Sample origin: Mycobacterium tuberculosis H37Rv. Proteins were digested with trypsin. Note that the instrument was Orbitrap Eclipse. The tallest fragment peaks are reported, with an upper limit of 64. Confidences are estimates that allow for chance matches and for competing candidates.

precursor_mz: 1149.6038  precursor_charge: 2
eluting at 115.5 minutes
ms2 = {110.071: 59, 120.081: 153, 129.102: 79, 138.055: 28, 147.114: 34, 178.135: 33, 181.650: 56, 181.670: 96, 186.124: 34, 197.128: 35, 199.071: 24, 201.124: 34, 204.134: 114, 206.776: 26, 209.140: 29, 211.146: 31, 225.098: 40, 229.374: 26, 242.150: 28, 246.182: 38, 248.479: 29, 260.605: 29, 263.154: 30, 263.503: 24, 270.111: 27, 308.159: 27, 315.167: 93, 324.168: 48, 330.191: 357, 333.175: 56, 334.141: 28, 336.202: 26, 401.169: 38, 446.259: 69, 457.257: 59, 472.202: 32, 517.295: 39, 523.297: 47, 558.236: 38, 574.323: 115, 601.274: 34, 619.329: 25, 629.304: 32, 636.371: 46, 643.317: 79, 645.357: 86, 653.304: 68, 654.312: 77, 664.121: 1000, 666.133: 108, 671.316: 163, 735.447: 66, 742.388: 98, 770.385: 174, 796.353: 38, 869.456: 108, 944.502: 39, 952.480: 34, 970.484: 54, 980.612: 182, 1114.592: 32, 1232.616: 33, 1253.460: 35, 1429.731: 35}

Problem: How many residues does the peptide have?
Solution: It contains 23 residues.

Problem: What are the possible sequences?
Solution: LGFESHVVTVDGLDALAGALEGK (99%)

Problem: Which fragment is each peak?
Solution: Imm-H at 110.071; Imm-F at 120.081; y1-H2O at 129.102; y1 at 147.114; y2-H2O at 186.124; y2 at 204.134; internal LAG at 242.150; y3-H2O at 315.167; internal SHV at 324.168; y3 at 333.175; internal GFE at 334.141; internal HVV at 336.202; internal DGLD at 401.169; y4 at 446.259; y5 at 517.295; y6 at 574.323; a6 at 643.317; y7 at 645.357; b6-H2O at 653.304; b6 at 671.316; a7 at 742.388; b7 at 770.385; b8 at 869.456; y10 at 944.502; b9-H2O at 952.480; b9 at 970.484; y12 at 1114.592; y15 at 1429.731

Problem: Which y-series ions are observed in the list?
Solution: y1, y2, y3, y4, y5, y6, y7, y10, y12 and y15.